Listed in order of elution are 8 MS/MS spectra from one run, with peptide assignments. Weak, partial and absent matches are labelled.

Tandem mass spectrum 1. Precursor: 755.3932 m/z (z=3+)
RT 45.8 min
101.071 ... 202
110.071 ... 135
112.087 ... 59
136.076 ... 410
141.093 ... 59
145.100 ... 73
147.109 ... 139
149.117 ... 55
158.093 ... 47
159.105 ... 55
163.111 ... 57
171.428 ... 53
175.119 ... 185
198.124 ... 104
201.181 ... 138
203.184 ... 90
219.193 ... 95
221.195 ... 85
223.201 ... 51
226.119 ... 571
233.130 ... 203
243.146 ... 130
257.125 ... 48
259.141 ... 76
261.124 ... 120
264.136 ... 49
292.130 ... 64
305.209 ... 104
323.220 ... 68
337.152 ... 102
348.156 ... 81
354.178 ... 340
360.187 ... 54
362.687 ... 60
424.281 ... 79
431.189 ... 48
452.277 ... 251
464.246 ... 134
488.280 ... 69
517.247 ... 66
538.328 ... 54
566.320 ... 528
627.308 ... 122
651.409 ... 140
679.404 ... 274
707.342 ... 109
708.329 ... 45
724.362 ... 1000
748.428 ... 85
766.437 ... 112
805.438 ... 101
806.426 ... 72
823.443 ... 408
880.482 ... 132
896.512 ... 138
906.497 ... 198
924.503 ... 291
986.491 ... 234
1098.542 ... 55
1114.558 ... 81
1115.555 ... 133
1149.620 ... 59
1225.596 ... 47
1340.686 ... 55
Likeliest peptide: [+304.2054]-FNLSGTPQQYVPYSTTR picked at isotope +1
Est. probability: 99%
Calculated mass: 2262.1588 Da | Explained intensity: 78% | Source protein: NADH dehydrogenase [ubiquinone] 1 alpha subcomplex subunit 12 (NDUFA12, A0A8C2RSK7)
Ions assigned:
101.071 ... 202 "Q immonium"
110.071 ... 135 "none"
112.087 ... 59 "R-NH3 immonium"
136.076 ... 410 "Y immonium"
141.093 ... 59 "none"
145.100 ... 73 "none"
147.109 ... 139 "none"
149.117 ... 55 "none"
158.093 ... 47 "y1-NH3"
159.105 ... 55 "none"
163.111 ... 57 "none"
171.428 ... 53 "none"
175.119 ... 185 "y1"
198.124 ... 104 "int(PQ-CO)"
201.181 ... 138 "none"
203.184 ... 90 "none"
219.193 ... 95 "none"
221.195 ... 85 "none"
223.201 ... 51 "none"
226.119 ... 571 "int(PQ)"
233.130 ... 203 "int(PY-CO)"
243.146 ... 130 "none"
257.125 ... 48 "int(QQ)"
259.141 ... 76 "y2-NH3"
261.124 ... 120 "int(PY)"
264.136 ... 49 "none"
292.130 ... 64 "int(QY)"
305.209 ... 104 "none"
323.220 ... 68 "none"
337.152 ... 102 "none"
348.156 ... 81 "int(PYS)"
354.178 ... 340 "y6-NH3^2+"
360.187 ... 54 "y3-NH3"
362.687 ... 60 "y6^2+"
424.281 ... 79 "a1"
431.189 ... 48 "none"
452.277 ... 251 "b1"
464.246 ... 134 "y4"
488.280 ... 69 "none"
517.247 ... 66 "none"
538.328 ... 54 "a2"
566.320 ... 528 "b2"
627.308 ... 122 "y5"
651.409 ... 140 "a3"
679.404 ... 274 "b3"
707.342 ... 109 "y6-NH3"
708.329 ... 45 "none"
724.362 ... 1000 "y6"
748.428 ... 85 "b4-H2O"
766.437 ... 112 "b4"
805.438 ... 101 "b5-H2O"
806.426 ... 72 "b5-NH3"
823.443 ... 408 "y7"
880.482 ... 132 "none"
896.512 ... 138 "a6"
906.497 ... 198 "b6-H2O"
924.503 ... 291 "b6"
986.491 ... 234 "y8"
1098.542 ... 55 "none"
1114.558 ... 81 "y9"
1115.555 ... 133 "y9 isotope"
1149.620 ... 59 "b8"
1225.596 ... 47 "y10-NH3"
1340.686 ... 55 "none"

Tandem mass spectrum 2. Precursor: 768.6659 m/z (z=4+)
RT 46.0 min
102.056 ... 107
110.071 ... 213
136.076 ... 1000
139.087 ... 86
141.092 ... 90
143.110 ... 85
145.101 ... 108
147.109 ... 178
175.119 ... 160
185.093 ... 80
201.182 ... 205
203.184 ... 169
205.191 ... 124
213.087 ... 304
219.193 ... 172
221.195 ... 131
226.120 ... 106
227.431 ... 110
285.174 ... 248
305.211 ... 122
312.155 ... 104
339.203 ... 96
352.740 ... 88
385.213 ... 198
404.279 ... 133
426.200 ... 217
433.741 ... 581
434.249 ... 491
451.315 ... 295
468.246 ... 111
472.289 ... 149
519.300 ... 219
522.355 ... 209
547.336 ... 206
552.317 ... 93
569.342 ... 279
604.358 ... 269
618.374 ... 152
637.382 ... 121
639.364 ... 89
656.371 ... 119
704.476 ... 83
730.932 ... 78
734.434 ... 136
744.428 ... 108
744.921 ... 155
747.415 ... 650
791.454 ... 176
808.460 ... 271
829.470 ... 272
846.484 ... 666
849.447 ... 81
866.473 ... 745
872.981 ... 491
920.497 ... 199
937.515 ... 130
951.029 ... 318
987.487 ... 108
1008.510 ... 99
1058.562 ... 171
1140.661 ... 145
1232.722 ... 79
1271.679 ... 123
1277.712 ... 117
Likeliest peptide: [+304.2054]-ELGPQPLTHPLQEVGYAAPP[+15.9949]SPPLSR
Est. probability: 60%
Runners-up: [+304.2054]-ELGPQPLTHPLQEVGYAAP[+15.9949]PSPPLSR (prob. 15%)
Ions assigned under the best match:
102.056 ... 107 "E immonium"
110.071 ... 213 "H immonium"
136.076 ... 1000 "Y immonium"
139.087 ... 86 "none"
141.092 ... 90 "none"
143.110 ... 85 "none"
145.101 ... 108 "none"
147.109 ... 178 "none"
175.119 ... 160 "y1"
185.093 ... 80 "int(SP)"
201.182 ... 205 "none"
203.184 ... 169 "none"
205.191 ... 124 "none"
213.087 ... 304 "none"
219.193 ... 172 "none"
221.195 ... 131 "none"
226.120 ... 106 "int(PQ)"
227.431 ... 110 "none"
285.174 ... 248 "y5^2+"
305.211 ... 122 "intact tag"
312.155 ... 104 "none"
339.203 ... 96 "int(QPL)"
352.740 ... 88 "none"
385.213 ... 198 "y7^2+"
404.279 ... 133 "none"
426.200 ... 217 "none"
433.741 ... 581 "y8^2+"
434.249 ... 491 "b1"
451.315 ... 295 "none"
468.246 ... 111 "int(PLQE)"
472.289 ... 149 "y4"
519.300 ... 219 "none"
522.355 ... 209 "none"
547.336 ... 206 "b2"
552.317 ... 93 "y5-NH3"
569.342 ... 279 "y5"
604.358 ... 269 "b3"
618.374 ... 152 "none"
637.382 ... 121 "none"
639.364 ... 89 "b9^2+"
656.371 ... 119 "y6"
704.476 ... 83 "none"
730.932 ... 78 "none"
734.434 ... 136 "none"
744.428 ... 108 "b11^2+"
744.921 ... 155 "none"
747.415 ... 650 "none"
791.454 ... 176 "none"
808.460 ... 271 "b12^2+"
829.470 ... 272 "b5"
846.484 ... 666 "none"
849.447 ... 81 "y16^2+"
866.473 ... 745 "y8"
872.981 ... 491 "b13^2+"
920.497 ... 199 "y9-NH3"
937.515 ... 130 "y9"
951.029 ... 318 "b15^2+"
987.487 ... 108 "none"
1008.510 ... 99 "y19-NH3^2+"
1058.562 ... 171 "none"
1140.661 ... 145 "b8"
1232.722 ... 79 "none"
1271.679 ... 123 "none"
1277.712 ... 117 "b9"

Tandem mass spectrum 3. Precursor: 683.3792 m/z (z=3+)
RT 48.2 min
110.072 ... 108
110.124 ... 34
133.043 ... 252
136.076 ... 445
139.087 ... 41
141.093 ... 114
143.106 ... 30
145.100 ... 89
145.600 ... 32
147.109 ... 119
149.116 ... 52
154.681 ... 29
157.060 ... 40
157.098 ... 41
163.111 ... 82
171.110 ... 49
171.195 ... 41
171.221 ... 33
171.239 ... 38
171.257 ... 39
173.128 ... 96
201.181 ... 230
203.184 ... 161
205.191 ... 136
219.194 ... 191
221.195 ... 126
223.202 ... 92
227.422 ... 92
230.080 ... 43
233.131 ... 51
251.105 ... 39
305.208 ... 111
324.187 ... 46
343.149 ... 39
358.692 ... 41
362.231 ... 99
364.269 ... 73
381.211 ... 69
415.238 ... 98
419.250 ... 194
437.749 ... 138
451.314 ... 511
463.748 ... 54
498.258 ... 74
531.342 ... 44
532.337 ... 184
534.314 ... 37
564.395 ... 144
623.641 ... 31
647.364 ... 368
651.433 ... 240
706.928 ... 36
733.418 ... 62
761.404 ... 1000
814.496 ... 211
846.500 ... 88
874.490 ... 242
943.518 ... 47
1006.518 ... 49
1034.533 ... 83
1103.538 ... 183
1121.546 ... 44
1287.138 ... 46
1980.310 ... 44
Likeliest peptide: [+304.2054]-GGLDNIC[+57.0215]SIYSLK[+304.2054]
Est. probability: 99%
Calculated mass: 2047.1233 Da | Explained intensity: 58%
Ions assigned:
110.072 ... 108 "none"
110.124 ... 34 "none"
133.043 ... 252 "C(cam) immonium"
136.076 ... 445 "Y immonium"
139.087 ... 41 "none"
141.093 ... 114 "none"
143.106 ... 30 "none"
145.100 ... 89 "none"
145.600 ... 32 "none"
147.109 ... 119 "none"
149.116 ... 52 "none"
154.681 ... 29 "none"
157.060 ... 40 "none"
157.098 ... 41 "none"
163.111 ... 82 "none"
171.110 ... 49 "int(GL)"
171.195 ... 41 "none"
171.221 ... 33 "none"
171.239 ... 38 "none"
171.257 ... 39 "none"
173.128 ... 96 "none"
201.181 ... 230 "none"
203.184 ... 161 "none"
205.191 ... 136 "none"
219.194 ... 191 "none"
221.195 ... 126 "none"
223.202 ... 92 "none"
227.422 ... 92 "none"
230.080 ... 43 "none"
233.131 ... 51 "none"
251.105 ... 39 "none"
305.208 ... 111 "intact tag"
324.187 ... 46 "none"
343.149 ... 39 "none"
358.692 ... 41 "none"
362.231 ... 99 "b1"
364.269 ... 73 "none"
381.211 ... 69 "none"
415.238 ... 98 "none"
419.250 ... 194 "b2"
437.749 ... 138 "none"
451.314 ... 511 "y1"
463.748 ... 54 "none"
498.258 ... 74 "none"
531.342 ... 44 "none"
532.337 ... 184 "b3"
534.314 ... 37 "none"
564.395 ... 144 "y2"
623.641 ... 31 "none"
647.364 ... 368 "b4"
651.433 ... 240 "y3"
706.928 ... 36 "none"
733.418 ... 62 "none"
761.404 ... 1000 "b5"
814.496 ... 211 "y4"
846.500 ... 88 "a6"
874.490 ... 242 "b6"
943.518 ... 47 "none"
1006.518 ... 49 "a7"
1034.533 ... 83 "b7"
1103.538 ... 183 "b8-H2O"
1121.546 ... 44 "b8"
1287.138 ... 46 "none"
1980.310 ... 44 "none"

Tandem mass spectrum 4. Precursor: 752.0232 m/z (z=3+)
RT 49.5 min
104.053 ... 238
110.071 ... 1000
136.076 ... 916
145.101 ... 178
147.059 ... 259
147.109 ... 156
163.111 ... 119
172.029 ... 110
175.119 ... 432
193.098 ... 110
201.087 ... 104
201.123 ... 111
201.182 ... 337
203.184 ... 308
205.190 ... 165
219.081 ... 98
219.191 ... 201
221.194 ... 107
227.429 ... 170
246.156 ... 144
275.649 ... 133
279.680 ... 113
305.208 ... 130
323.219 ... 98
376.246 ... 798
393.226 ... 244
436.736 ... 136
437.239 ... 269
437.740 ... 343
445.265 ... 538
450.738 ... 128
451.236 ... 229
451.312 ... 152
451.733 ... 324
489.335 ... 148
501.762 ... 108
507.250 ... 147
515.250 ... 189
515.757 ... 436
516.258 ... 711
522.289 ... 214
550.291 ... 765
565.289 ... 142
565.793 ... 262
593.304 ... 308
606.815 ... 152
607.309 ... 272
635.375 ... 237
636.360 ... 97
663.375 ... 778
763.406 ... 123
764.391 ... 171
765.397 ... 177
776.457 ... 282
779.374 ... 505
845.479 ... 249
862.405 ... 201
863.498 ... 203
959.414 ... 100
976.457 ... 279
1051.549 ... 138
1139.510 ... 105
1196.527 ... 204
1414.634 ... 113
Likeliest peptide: [+304.2054]-AC[+71.0371]LISMGYNM[+15.9949]GEAEFAR
Est. probability: 85%
Runners-up: [+304.2054]-AC[+71.0371]LISM[+15.9949]GYNMGEAEFAR (prob. 5%)
Calculated mass: 2253.0535 Da | Explained intensity: 40%
Ions assigned under the best match:
104.053 ... 238 "M immonium"
110.071 ... 1000 "none"
136.076 ... 916 "Y immonium"
145.101 ... 178 "none"
147.059 ... 259 "none"
147.109 ... 156 "none"
163.111 ... 119 "none"
172.029 ... 110 "none"
175.119 ... 432 "y1"
193.098 ... 110 "none"
201.087 ... 104 "none"
201.123 ... 111 "none"
201.182 ... 337 "none"
203.184 ... 308 "none"
205.190 ... 165 "none"
219.081 ... 98 "none"
219.191 ... 201 "none"
221.194 ... 107 "none"
227.429 ... 170 "none"
246.156 ... 144 "y2"
275.649 ... 133 "none"
279.680 ... 113 "none"
305.208 ... 130 "none"
323.219 ... 98 "none"
376.246 ... 798 "b1"
393.226 ... 244 "y3"
436.736 ... 136 "none"
437.239 ... 269 "none"
437.740 ... 343 "none"
445.265 ... 538 "none"
450.738 ... 128 "none"
451.236 ... 229 "none"
451.312 ... 152 "none"
451.733 ... 324 "none"
489.335 ... 148 "none"
501.762 ... 108 "none"
507.250 ... 147 "none"
515.250 ... 189 "none"
515.757 ... 436 "none"
516.258 ... 711 "none"
522.289 ... 214 "none"
550.291 ... 765 "b2"
565.289 ... 142 "none"
565.793 ... 262 "none"
593.304 ... 308 "y5"
606.815 ... 152 "none"
607.309 ... 272 "none"
635.375 ... 237 "a3"
636.360 ... 97 "none"
663.375 ... 778 "b3"
763.406 ... 123 "none"
764.391 ... 171 "none"
765.397 ... 177 "none"
776.457 ... 282 "b4"
779.374 ... 505 "y7"
845.479 ... 249 "b5-H2O"
862.405 ... 201 "y8-CH4SO"
863.498 ... 203 "b5"
959.414 ... 100 "none"
976.457 ... 279 "none"
1051.549 ... 138 "b7"
1139.510 ... 105 "y10-CH4SO"
1196.527 ... 204 "y11-CH4SO"
1414.634 ... 113 "none"

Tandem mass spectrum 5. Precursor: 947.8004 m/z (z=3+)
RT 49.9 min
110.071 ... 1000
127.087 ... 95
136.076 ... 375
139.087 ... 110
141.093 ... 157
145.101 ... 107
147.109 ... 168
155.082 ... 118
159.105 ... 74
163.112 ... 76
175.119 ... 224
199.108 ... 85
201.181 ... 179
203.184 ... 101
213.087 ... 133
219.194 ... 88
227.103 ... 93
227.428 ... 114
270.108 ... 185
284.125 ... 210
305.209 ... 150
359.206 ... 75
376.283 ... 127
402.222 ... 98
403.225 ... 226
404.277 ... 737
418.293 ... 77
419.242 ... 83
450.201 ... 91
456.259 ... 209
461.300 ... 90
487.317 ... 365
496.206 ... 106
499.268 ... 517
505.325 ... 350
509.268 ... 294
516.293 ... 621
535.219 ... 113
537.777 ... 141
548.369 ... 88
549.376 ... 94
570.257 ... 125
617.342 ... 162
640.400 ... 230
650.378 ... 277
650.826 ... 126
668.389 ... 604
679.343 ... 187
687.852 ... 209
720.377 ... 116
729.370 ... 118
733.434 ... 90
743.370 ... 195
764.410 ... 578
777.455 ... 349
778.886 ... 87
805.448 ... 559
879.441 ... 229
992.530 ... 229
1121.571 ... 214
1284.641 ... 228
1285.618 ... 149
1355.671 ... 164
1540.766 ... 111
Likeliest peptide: [+304.2054]-VTYHPDGPEGQAYEIDFTPPFR picked at isotope +1
Est. probability: 99%
Calculated mass: 2839.3760 Da | Explained intensity: 78% | Source protein: Lysine--tRNA ligase (KARS1, A0A452EJX4)
Ions assigned:
110.071 ... 1000 "H immonium"
127.087 ... 95 "int(GP-CO)"
136.076 ... 375 "Y immonium"
139.087 ... 110 "none"
141.093 ... 157 "none"
145.101 ... 107 "none"
147.109 ... 168 "none"
155.082 ... 118 "int(GP)"
159.105 ... 74 "none"
163.112 ... 76 "none"
175.119 ... 224 "y1"
199.108 ... 85 "int(TP)"
201.181 ... 179 "none"
203.184 ... 101 "none"
213.087 ... 133 "int(PD)"
219.194 ... 88 "none"
227.103 ... 93 "int(PE)"
227.428 ... 114 "none"
270.108 ... 185 "int(PDG)"
284.125 ... 210 "int(GPE)"
305.209 ... 150 "none"
359.206 ... 75 "none"
376.283 ... 127 "a1"
402.222 ... 98 "none"
403.225 ... 226 "b4^2+"
404.277 ... 737 "b1"
418.293 ... 77 "none"
419.242 ... 83 "y3"
450.201 ... 91 "none"
456.259 ... 209 "none"
461.300 ... 90 "none"
487.317 ... 365 "b2-H2O"
496.206 ... 106 "int(PDGPE)"
499.268 ... 517 "y4-NH3"
505.325 ... 350 "b2"
509.268 ... 294 "b6^2+"
516.293 ... 621 "y4"
535.219 ... 113 "none"
537.777 ... 141 "b7^2+"
548.369 ... 88 "none"
549.376 ... 94 "none"
570.257 ... 125 "none"
617.342 ... 162 "y5"
640.400 ... 230 "a3"
650.378 ... 277 "b3-H2O"
650.826 ... 126 "b9^2+"
668.389 ... 604 "b3"
679.343 ... 187 "b10^2+"
687.852 ... 209 "none"
720.377 ... 116 "none"
729.370 ... 118 "none"
733.434 ... 90 "none"
743.370 ... 195 "b11^2+"
764.410 ... 578 "y6"
777.455 ... 349 "a4"
778.886 ... 87 "b12^2+"
805.448 ... 559 "b4"
879.441 ... 229 "y7"
992.530 ... 229 "y8"
1121.571 ... 214 "y9"
1284.641 ... 228 "y10"
1285.618 ... 149 "none"
1355.671 ... 164 "y11"
1540.766 ... 111 "y13"

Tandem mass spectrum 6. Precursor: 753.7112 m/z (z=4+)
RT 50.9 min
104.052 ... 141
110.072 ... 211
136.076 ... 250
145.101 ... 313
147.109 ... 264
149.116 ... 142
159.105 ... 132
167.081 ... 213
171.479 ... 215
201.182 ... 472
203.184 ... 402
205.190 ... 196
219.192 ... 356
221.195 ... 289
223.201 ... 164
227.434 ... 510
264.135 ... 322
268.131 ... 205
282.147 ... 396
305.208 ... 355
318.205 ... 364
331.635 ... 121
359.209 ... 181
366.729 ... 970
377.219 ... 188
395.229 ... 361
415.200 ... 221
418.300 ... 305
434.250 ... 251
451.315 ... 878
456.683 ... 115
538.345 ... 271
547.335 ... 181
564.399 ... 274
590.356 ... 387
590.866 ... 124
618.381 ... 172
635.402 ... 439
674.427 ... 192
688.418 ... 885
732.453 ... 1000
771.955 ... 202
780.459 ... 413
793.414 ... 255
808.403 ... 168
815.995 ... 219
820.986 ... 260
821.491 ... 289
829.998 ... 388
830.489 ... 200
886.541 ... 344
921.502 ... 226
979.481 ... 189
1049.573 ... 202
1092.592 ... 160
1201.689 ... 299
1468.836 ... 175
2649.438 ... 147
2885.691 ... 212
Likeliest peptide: [+304.2054]-ALEK[+304.2054]EPVPSVLPPSLIPPSK[+304.2054] picked at isotope +1
Est. probability: 99%
Calculated mass: 3009.8246 Da | Explained intensity: 43%
Ions assigned:
104.052 ... 141 "none"
110.072 ... 211 "none"
136.076 ... 250 "none"
145.101 ... 313 "none"
147.109 ... 264 "none"
149.116 ... 142 "none"
159.105 ... 132 "none"
167.081 ... 213 "none"
171.479 ... 215 "none"
201.182 ... 472 "none"
203.184 ... 402 "none"
205.190 ... 196 "none"
219.192 ... 356 "none"
221.195 ... 289 "none"
223.201 ... 164 "none"
227.434 ... 510 "none"
264.135 ... 322 "none"
268.131 ... 205 "none"
282.147 ... 396 "none"
305.208 ... 355 "none"
318.205 ... 364 "y3^2+"
331.635 ... 121 "none"
359.209 ... 181 "none"
366.729 ... 970 "y4^2+"
377.219 ... 188 "none"
395.229 ... 361 "int(LPPS)"
415.200 ... 221 "none"
418.300 ... 305 "none"
434.250 ... 251 "none"
451.315 ... 878 "y1"
456.683 ... 115 "none"
538.345 ... 271 "y2"
547.335 ... 181 "none"
564.399 ... 274 "none"
590.356 ... 387 "b5^2+"
590.866 ... 124 "none"
618.381 ... 172 "b3"
635.402 ... 439 "y3"
674.427 ... 192 "none"
688.418 ... 885 "b7^2+"
732.453 ... 1000 "y4"
771.955 ... 202 "b9-NH3^2+"
780.459 ... 413 "b9^2+"
793.414 ... 255 "none"
808.403 ... 168 "none"
815.995 ... 219 "none"
820.986 ... 260 "b10-H2O^2+"
821.491 ... 289 "b10-NH3^2+"
829.998 ... 388 "b10^2+"
830.489 ... 200 "none"
886.541 ... 344 "b11^2+"
921.502 ... 226 "none"
979.481 ... 189 "none"
1049.573 ... 202 "none"
1092.592 ... 160 "none"
1201.689 ... 299 "none"
1468.836 ... 175 "none"
2649.438 ... 147 "none"
2885.691 ... 212 "none"

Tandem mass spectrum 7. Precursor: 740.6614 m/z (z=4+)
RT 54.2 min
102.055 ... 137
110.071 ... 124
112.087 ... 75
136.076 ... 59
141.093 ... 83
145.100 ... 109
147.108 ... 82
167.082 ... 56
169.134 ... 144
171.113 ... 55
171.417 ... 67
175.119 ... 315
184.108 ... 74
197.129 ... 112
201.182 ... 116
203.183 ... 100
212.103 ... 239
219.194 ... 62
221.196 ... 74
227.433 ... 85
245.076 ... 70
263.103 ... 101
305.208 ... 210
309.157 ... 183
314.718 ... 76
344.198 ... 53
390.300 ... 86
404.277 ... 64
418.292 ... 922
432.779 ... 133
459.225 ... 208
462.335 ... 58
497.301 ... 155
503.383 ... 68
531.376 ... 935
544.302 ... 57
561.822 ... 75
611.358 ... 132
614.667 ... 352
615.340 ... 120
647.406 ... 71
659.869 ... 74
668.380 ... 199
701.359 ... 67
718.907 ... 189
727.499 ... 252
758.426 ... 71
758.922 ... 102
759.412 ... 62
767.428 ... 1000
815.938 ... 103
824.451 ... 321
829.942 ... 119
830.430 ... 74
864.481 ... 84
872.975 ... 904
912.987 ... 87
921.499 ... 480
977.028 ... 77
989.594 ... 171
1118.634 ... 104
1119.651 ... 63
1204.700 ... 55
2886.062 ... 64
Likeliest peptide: [+304.2054]-ILPVFDEPPNPTNVEE[+57.0215]SLK[+304.2054]R
Est. probability: 55%
Runners-up: [+304.2054]-ILPVFDEPPNPTNVE[+57.0215]ESLK[+304.2054]R (prob. 5%)
Ions assigned under the best match:
102.055 ... 137 "E immonium"
110.071 ... 124 "none"
112.087 ... 75 "R-NH3 immonium"
136.076 ... 59 "none"
141.093 ... 83 "none"
145.100 ... 109 "none"
147.108 ... 82 "none"
167.082 ... 56 "none"
169.134 ... 144 "int(PV-CO)"
171.113 ... 55 "none"
171.417 ... 67 "none"
175.119 ... 315 "y1"
184.108 ... 74 "int(PN-CO)"
197.129 ... 112 "int(PV)"
201.182 ... 116 "none"
203.183 ... 100 "none"
212.103 ... 239 "int(PN)"
219.194 ... 62 "none"
221.196 ... 74 "none"
227.433 ... 85 "none"
245.076 ... 70 "int(DE)"
263.103 ... 101 "int(FD)"
305.208 ... 210 "none"
309.157 ... 183 "int(PPN)"
314.718 ... 76 "none"
344.198 ... 53 "int(PVF)"
390.300 ... 86 "a1"
404.277 ... 64 "y4^2+"
418.292 ... 922 "b1"
432.779 ... 133 "none"
459.225 ... 208 "int(PVFD)"
462.335 ... 58 "none"
497.301 ... 155 "y5^2+"
503.383 ... 68 "a2"
531.376 ... 935 "b2"
544.302 ... 57 "none"
561.822 ... 75 "y6^2+"
611.358 ... 132 "y7^2+"
614.667 ... 352 "y13^3+"
615.340 ... 120 "none"
647.406 ... 71 "none"
659.869 ... 74 "y8-NH3^2+"
668.380 ... 199 "y8^2+"
701.359 ... 67 "none"
718.907 ... 189 "y9^2+"
727.499 ... 252 "b4"
758.426 ... 71 "y10-H2O^2+"
758.922 ... 102 "y10-NH3^2+"
759.412 ... 62 "none"
767.428 ... 1000 "y10^2+"
815.938 ... 103 "y11-NH3^2+"
824.451 ... 321 "y11^2+"
829.942 ... 119 "none"
830.430 ... 74 "none"
864.481 ... 84 "none"
872.975 ... 904 "y12^2+"
912.987 ... 87 "y13-NH3^2+"
921.499 ... 480 "y13^2+"
977.028 ... 77 "y14-H2O^2+"
989.594 ... 171 "b6"
1118.634 ... 104 "b7"
1119.651 ... 63 "none"
1204.700 ... 55 "y7-NH3"
2886.062 ... 64 "none"

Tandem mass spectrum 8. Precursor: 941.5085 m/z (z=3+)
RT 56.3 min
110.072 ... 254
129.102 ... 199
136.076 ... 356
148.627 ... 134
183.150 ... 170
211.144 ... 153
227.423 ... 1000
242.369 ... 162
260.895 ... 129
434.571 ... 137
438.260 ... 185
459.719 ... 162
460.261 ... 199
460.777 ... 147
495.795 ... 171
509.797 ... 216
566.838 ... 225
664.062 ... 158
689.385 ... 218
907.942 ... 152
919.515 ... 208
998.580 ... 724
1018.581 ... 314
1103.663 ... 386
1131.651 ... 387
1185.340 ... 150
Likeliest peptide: [+304.2054]-LRDETVLPSGC[+57.0215]YQPLVQLLC[+57.0215]R picked at isotope +1
Est. probability: 85%
Calculated mass: 2820.4933 Da | Explained intensity: 39% | Source protein: Ras GTPase-activating protein 4B (LOC102184306, A0A452G8W3)
Ions assigned:
110.072 ... 254 "none"
129.102 ... 199 "none"
136.076 ... 356 "Y immonium"
148.627 ... 134 "none"
183.150 ... 170 "none"
211.144 ... 153 "none"
227.423 ... 1000 "none"
242.369 ... 162 "none"
260.895 ... 129 "none"
434.571 ... 137 "none"
438.260 ... 185 "none"
459.719 ... 162 "none"
460.261 ... 199 "b5^2+"
460.777 ... 147 "none"
495.795 ... 171 "none"
509.797 ... 216 "b6^2+"
566.838 ... 225 "none"
664.062 ... 158 "none"
689.385 ... 218 "y5"
907.942 ... 152 "none"
919.515 ... 208 "b5"
998.580 ... 724 "y8"
1018.581 ... 314 "b6"
1103.663 ... 386 "none"
1131.651 ... 387 "b7"
1185.340 ... 150 "none"

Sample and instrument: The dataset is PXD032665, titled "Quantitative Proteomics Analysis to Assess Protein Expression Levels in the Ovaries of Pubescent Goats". The material is from Capra hircus. Protease for the digest: trypsin. Run on Q Exactive HF.